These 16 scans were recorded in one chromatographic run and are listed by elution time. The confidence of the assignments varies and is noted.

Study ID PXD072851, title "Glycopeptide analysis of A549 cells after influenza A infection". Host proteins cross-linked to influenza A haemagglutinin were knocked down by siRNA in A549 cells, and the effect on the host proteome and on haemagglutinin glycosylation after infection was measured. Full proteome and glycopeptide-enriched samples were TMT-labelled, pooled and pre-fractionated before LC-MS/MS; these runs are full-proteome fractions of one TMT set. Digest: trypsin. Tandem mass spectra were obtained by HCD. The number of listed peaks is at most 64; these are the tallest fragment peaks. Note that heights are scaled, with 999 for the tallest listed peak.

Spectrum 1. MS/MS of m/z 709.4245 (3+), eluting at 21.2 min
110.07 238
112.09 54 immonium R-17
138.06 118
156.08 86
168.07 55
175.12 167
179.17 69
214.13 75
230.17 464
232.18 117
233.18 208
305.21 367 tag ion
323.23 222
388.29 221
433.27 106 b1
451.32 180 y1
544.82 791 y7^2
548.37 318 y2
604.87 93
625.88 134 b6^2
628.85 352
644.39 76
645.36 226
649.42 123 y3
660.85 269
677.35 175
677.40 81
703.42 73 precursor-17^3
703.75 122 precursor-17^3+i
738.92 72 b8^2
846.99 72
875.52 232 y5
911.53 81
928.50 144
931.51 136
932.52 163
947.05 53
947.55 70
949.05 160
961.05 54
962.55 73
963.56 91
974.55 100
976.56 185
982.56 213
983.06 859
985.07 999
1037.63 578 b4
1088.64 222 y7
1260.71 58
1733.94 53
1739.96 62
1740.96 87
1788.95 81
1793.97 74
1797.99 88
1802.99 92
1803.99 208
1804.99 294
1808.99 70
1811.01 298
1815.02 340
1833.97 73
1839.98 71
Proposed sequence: [TMTpro]-QK[TMTpro]GDGRPETPK[TMTpro] isolated at M+1
Chance of being right: 99%
Elemental formula: C74[13C]21H160N20[15N]6O27; Backbone bonds with an ion: 6 of 10; From protein: Nipped-B-like protein (NIPBL, Q6KC79); Precursor neutral mass: 2125.252 Da (M+1 peak); Order not fixed by the main ion series: K2-D4, G5-R6, P7-E8

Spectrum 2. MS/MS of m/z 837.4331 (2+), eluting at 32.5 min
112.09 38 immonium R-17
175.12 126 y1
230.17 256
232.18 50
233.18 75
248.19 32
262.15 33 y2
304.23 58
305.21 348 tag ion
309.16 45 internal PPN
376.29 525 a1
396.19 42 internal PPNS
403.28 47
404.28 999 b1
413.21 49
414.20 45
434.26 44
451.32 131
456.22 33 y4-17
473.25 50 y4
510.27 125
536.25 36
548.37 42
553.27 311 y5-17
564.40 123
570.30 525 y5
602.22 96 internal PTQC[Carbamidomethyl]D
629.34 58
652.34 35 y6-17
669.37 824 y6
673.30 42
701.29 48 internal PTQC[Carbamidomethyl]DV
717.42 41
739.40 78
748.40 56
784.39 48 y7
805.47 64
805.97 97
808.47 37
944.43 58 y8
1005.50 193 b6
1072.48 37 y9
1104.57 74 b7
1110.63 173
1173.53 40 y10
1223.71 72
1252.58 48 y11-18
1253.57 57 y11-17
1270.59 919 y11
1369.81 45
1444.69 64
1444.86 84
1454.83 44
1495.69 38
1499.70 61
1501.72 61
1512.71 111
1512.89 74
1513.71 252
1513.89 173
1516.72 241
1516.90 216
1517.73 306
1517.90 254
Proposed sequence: [TMTpro]-VPTQC[Carbamidomethyl]DVPPNSR
Chance of being right: 99%
Elemental formula: C64[13C]7H117N19[15N]2O23S; Backbone bonds with an ion: 10 of 11; From protein: Lysosomal alpha-glucosidase (GAA, P10253); Precursor neutral mass: 1672.852 Da; Order not fixed by the main ion series: P9-N10

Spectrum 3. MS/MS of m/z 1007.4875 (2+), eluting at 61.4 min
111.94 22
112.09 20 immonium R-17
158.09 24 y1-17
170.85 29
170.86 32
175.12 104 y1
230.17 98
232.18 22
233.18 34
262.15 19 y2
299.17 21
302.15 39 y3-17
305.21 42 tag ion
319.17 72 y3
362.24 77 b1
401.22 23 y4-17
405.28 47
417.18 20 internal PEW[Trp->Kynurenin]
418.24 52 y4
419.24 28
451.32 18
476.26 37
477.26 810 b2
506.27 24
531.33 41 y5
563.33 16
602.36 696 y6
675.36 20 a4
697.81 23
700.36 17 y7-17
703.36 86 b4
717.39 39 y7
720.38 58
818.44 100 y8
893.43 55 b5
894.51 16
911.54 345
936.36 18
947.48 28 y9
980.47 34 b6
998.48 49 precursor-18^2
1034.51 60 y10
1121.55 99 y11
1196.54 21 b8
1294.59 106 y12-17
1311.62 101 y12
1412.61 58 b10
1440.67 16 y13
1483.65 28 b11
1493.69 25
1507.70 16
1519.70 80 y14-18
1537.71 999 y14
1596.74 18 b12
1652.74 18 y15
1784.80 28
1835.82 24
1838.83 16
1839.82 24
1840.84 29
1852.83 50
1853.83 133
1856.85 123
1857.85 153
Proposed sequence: [TMTpro]-GDPEW[Trp->Kynurenin]SSETDALVGSR
Chance of being right: 90%
Elemental formula: C78[13C]7H133N21[15N]2O33; Backbone bonds with an ion: 15 of 15; From protein: Transmembrane protein 179B (TMEM179B, Q7Z7N9); Precursor neutral mass: 2012.960 Da; Order not fixed by the main ion series: none

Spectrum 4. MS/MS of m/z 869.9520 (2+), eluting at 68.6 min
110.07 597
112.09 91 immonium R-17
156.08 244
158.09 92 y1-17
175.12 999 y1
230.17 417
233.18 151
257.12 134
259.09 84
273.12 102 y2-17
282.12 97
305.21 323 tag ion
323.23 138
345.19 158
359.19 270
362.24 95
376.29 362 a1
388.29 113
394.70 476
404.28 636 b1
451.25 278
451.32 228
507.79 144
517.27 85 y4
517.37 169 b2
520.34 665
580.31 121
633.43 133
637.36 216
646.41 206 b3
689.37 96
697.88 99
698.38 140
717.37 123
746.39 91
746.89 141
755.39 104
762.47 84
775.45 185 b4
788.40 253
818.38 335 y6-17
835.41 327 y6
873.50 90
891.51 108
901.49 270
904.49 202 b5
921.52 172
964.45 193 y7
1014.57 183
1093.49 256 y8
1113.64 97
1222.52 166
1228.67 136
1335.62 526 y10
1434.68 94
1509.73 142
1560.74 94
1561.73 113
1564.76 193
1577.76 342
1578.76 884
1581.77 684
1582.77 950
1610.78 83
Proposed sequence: [TMTpro]-VIEEEW[Trp->Kynurenin]QQVDR
Chance of being right: 90%
Elemental formula: C69[13C]7H120N18[15N]2O26; Backbone bonds with an ion: 7 of 10; From protein: Lamina-associated polypeptide 2, isoform alpha (TMPO, P42166); Precursor neutral mass: 1737.889 Da; Order not fixed by the main ion series: W6-Q7, Q8-D10

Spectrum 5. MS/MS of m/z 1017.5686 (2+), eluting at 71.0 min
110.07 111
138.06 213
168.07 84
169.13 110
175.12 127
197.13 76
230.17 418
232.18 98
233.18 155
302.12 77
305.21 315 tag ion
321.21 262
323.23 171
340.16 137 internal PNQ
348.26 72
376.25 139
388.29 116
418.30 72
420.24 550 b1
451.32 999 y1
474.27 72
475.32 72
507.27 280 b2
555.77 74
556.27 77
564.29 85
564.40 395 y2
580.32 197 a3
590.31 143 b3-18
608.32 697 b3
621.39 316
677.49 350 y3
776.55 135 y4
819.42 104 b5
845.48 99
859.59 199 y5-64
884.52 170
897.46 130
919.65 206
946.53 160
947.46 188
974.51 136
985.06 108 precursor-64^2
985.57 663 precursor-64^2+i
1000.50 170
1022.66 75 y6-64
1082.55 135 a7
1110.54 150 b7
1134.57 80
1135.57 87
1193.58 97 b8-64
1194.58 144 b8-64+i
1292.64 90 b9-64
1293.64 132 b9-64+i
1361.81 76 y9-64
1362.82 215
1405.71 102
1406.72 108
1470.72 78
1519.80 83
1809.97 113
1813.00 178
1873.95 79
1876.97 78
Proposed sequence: [TMTpro]-DSTPNQYM[Oxidation]VLIK[TMTpro] isolated at M+1
Chance of being right: 99%
Elemental formula: C78[13C]14H151N17[15N]4O27S; Backbone bonds with an ion: 9 of 11; From protein: BRCA1-associated protein (BRAP, Q7Z569); Precursor neutral mass: 2033.123 Da (M+1 peak); Order not fixed by the main ion series: P4-N5, Q6-Y7

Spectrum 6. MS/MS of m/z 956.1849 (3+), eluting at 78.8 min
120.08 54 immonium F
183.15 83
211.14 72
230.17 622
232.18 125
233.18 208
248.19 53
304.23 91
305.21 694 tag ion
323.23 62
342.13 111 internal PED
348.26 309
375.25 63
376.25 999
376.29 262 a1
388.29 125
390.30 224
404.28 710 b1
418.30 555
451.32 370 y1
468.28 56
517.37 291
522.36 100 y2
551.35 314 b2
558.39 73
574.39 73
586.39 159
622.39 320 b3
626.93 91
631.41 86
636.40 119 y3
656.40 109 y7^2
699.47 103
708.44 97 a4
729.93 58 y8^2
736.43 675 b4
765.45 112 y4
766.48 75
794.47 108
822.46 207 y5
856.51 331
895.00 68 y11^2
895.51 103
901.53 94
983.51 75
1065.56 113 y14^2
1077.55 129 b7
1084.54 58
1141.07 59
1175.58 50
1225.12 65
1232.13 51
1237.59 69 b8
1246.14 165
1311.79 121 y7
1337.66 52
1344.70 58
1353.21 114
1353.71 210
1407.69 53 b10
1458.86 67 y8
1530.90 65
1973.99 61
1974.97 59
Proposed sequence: [TMTpro]-VFANPEDC[Carbamidomethyl]VAFGK[TMTpro]GENAK[TMTpro] isolated at M+1
Chance of being right: 99%
Elemental formula: C109[13C]21H204N26[15N]6O37S; Backbone bonds with an ion: 13 of 17; From protein: Microsomal glutathione S-transferase 1 (MGST1, P10620); Precursor neutral mass: 2865.533 Da (M+1 peak); Order not fixed by the main ion series: P5-D7, V9-A10, G12-K13

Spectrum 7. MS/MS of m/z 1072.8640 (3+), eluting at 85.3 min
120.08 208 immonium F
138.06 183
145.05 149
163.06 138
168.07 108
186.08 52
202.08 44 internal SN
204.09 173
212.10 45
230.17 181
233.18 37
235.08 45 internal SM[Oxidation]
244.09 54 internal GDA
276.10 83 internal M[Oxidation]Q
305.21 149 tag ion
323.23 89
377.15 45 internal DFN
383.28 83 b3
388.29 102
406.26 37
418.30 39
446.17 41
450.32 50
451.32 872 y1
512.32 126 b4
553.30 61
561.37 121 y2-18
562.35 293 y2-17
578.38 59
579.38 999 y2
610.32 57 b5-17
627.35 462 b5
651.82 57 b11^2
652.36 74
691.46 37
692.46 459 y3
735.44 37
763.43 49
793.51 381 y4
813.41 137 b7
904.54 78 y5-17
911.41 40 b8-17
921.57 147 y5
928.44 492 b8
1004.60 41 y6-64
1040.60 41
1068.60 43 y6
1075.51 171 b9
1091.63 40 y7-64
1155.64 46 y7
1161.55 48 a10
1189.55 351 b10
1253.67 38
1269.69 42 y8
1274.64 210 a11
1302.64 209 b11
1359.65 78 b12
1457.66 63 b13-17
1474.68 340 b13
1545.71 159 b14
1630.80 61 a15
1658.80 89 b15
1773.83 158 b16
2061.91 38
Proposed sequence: RLLEDGEDFNLGDALDSSNSM[Oxidation]QTIQK[TMTpro]
Chance of being right: 99%
Elemental formula: C128[13C]7H219N35[15N]2O51S; Backbone bonds with an ion: 21 of 25; From protein: Keratin, type I cytoskeletal 18 (KRT18, P05783); Precursor neutral mass: 3215.570 Da; Order not fixed by the main ion series: R1-L3, G6-E7

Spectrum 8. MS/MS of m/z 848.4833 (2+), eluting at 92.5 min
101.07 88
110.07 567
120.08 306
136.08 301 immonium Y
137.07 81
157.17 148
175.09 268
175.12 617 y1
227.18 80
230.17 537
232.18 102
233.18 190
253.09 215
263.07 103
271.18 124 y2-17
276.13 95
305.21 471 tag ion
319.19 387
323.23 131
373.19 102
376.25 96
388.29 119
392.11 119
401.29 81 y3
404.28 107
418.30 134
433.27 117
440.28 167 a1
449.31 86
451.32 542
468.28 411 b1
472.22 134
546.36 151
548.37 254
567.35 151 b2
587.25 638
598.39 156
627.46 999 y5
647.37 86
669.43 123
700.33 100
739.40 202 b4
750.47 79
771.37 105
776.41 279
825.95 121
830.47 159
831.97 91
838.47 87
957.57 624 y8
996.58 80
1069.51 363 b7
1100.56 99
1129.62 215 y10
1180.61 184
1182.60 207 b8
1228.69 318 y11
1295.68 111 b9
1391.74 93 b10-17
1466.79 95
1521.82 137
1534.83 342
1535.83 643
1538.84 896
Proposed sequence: [TMTpro]-YVGDNTDLIILR
Chance of being right: 99%
Elemental formula: C70[13C]7H127N17[15N]2O23; Backbone bonds with an ion: 7 of 11; From protein: Adenylosuccinate lyase (ADSL, P30566); Precursor neutral mass: 1694.952 Da; Order not fixed by the main ion series: G3-D4, N5-D7

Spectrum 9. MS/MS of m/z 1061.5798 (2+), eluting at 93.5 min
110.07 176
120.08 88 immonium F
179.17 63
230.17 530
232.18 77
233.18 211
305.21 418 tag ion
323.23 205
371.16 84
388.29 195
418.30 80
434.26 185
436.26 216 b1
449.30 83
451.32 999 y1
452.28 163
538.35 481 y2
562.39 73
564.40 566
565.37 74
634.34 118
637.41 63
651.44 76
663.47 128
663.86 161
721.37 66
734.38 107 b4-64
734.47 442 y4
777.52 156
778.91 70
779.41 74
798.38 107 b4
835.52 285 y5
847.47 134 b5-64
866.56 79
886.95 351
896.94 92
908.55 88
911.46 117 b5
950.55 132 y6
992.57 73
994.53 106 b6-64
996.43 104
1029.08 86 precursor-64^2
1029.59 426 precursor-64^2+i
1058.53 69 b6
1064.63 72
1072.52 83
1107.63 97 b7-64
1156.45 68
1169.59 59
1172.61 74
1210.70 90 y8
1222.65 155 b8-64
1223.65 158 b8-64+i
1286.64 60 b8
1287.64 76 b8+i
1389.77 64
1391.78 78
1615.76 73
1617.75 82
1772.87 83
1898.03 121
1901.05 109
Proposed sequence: [TMTpro]-MM[Oxidation]SQLFLDTPVSK[TMTpro] isolated at M+1
Chance of being right: 85%
Close rivals: none of these [15%]
Elemental formula: C82[13C]14H159N17[15N]4O27S2; Backbone bonds with an ion: 9 of 12; From protein: Polycystin-2 (PKD2, Q13563); Precursor neutral mass: 2121.145 Da (M+1 peak); Order not fixed by the main ion series: M2-Q4, P10-V11

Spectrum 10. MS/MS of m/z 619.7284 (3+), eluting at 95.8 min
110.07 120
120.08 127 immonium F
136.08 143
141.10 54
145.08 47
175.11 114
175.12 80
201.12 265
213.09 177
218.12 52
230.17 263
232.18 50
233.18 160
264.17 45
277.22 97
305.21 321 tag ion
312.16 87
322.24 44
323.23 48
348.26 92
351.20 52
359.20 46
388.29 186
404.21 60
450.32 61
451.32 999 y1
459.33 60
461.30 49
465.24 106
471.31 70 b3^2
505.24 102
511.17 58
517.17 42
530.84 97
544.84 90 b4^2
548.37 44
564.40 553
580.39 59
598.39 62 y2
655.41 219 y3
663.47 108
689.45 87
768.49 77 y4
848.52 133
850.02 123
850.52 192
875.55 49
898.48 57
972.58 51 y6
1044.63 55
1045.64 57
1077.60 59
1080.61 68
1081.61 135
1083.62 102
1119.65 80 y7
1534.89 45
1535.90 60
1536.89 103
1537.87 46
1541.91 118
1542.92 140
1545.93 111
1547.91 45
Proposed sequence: [TMTpro]-K[TMTpro]FGFIGFK[TMTpro] isolated at M+1
Chance of being right: 99%
Elemental formula: C73[13C]21H145N13[15N]6O18; Backbone bonds with an ion: 7 of 7; From protein: Probable RNA-binding protein 19 (RBM19, Q9Y4C8); Precursor neutral mass: 1856.163 Da (M+1 peak); Order not fixed by the main ion series: none

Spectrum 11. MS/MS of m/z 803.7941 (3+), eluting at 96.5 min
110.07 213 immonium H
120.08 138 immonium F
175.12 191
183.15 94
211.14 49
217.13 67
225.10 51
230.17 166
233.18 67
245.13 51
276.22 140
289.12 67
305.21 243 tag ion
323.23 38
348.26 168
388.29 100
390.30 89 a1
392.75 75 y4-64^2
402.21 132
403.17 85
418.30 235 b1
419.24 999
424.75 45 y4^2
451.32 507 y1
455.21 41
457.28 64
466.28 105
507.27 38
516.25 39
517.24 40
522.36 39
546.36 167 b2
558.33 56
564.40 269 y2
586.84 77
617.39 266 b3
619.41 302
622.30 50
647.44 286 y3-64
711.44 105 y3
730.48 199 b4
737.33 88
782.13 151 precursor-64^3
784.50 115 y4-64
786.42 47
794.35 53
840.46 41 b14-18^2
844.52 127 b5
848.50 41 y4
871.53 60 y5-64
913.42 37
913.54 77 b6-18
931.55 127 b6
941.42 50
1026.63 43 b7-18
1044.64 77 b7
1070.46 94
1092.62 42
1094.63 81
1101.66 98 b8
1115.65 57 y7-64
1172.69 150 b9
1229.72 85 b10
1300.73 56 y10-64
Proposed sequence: [TMTpro]-IQALNSLGAGPFSHM[Oxidation]IK[TMTpro] isolated at M+1
Chance of being right: 99%
Elemental formula: C96[13C]14H180N24[15N]4O29S; Backbone bonds with an ion: 14 of 16; From protein: Fibronectin type-III domain-containing protein 3A (FNDC3A, Q9Y2H6); Precursor neutral mass: 2408.360 Da (M+1 peak); Order not fixed by the main ion series: P11-S13

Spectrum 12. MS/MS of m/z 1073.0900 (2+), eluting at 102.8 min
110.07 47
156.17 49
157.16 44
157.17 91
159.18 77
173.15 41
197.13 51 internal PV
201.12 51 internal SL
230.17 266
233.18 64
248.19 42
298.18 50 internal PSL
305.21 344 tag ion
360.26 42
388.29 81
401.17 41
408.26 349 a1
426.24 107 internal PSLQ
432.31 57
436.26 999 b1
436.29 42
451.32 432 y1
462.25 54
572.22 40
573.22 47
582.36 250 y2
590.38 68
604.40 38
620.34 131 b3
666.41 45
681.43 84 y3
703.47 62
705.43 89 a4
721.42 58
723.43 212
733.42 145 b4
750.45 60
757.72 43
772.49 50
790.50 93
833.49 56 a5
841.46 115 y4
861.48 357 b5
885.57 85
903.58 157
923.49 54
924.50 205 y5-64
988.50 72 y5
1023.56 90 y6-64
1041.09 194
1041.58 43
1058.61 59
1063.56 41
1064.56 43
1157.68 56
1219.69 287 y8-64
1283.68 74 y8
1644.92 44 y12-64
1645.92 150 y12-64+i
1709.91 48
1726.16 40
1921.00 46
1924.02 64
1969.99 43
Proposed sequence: [TMTpro]-MPSLQPVVM[Oxidation]C[Carbamidomethyl]VMK[TMTpro] isolated at M+1
Chance of being right: 99%
Elemental formula: C81[13C]14H164N18[15N]4O24S4; Backbone bonds with an ion: 9 of 12; From protein: Negative elongation factor B (NELFB, Q8WX92); Precursor neutral mass: 2144.165 Da (M+1 peak); Order not fixed by the main ion series: P2-S3, P6-V8

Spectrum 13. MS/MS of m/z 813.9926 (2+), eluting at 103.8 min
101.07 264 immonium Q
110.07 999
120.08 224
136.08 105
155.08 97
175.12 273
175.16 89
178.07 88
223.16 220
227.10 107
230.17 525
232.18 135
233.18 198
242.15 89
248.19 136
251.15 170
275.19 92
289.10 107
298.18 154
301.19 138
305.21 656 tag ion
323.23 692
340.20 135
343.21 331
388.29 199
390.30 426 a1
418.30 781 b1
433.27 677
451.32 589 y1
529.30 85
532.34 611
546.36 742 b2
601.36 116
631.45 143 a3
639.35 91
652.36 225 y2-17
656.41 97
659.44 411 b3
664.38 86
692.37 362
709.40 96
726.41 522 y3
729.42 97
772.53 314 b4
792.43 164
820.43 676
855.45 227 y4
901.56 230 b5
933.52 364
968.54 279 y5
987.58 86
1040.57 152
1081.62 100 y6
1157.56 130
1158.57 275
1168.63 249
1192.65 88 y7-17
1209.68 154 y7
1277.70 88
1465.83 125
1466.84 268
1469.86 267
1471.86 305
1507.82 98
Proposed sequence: [TMTpro]-IQILEGW[Dioxidation]K[TMTpro]
Chance of being right: 90%
Elemental formula: C63[13C]14H125N13[15N]4O20; Backbone bonds with an ion: 6 of 7; From protein: NAD(P)H dehydrogenase [quinone] 1 (NQO1, P15559); Precursor neutral mass: 1625.971 Da; Order not fixed by the main ion series: G6-W7

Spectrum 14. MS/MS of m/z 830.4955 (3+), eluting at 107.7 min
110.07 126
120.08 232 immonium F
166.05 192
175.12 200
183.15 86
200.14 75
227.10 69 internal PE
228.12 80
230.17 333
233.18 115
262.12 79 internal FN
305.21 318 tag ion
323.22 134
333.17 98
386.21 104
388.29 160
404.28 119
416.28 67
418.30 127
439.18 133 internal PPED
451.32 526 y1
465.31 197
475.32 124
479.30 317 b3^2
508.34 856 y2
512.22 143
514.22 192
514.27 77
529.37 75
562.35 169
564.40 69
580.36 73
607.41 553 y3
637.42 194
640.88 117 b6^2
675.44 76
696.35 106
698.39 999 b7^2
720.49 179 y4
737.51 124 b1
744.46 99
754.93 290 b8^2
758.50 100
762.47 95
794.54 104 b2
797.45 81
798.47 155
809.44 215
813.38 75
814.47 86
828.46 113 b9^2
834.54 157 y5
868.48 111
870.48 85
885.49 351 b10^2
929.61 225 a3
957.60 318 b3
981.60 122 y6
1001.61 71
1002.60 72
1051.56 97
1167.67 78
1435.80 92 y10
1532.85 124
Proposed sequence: [TMTpro]-K[TMTpro]GYPPEDIFNLVGK[TMTpro]
Chance of being right: 99%
Elemental formula: C98[13C]21H188N20[15N]6O30; Backbone bonds with an ion: 12 of 13; From protein: N-acetylneuraminate-9-phosphate synthase (NANS, Q9NR45); Precursor neutral mass: 2488.465 Da; Order not fixed by the main ion series: P5-E6

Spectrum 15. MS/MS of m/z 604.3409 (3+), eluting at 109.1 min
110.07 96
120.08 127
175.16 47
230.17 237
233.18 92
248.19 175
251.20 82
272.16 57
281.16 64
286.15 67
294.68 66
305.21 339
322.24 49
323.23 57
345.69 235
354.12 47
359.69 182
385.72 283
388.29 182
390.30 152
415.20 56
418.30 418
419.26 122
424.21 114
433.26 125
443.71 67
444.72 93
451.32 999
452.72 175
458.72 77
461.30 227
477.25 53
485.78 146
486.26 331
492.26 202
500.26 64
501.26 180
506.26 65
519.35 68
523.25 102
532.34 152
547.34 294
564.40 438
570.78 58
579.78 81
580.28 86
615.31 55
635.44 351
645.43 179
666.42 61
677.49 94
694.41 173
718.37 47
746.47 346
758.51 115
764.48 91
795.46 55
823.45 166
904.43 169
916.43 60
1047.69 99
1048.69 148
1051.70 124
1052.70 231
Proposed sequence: unassigned
Precursor neutral mass: 1810.001 Da

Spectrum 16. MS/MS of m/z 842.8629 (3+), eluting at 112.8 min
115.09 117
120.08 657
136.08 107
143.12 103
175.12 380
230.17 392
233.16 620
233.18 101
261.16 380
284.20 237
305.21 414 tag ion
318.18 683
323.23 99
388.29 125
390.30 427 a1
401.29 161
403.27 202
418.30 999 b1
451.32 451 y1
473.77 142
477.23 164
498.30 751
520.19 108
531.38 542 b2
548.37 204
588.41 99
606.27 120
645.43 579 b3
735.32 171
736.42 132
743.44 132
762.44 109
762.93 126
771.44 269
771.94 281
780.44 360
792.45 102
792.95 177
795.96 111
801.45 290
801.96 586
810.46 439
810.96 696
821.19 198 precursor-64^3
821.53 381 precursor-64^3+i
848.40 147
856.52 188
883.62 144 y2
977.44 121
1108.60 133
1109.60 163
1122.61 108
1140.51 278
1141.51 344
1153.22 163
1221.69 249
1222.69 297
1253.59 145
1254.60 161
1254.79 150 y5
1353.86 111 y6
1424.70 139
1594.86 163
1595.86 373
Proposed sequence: [TMTpro]-IINPM[Oxidation]GLLVEELK[TMTpro]K[TMTpro] isolated at M+1
Chance of being right: 99%
Elemental formula: C97[13C]21H204N20[15N]6O30S; Backbone bonds with an ion: 7 of 13; From protein: Large ribosomal subunit protein mL44 (MRPL44, Q9H9J2); Precursor neutral mass: 2525.567 Da (M+1 peak); Order not fixed by the main ion series: P4-L8, E10-L12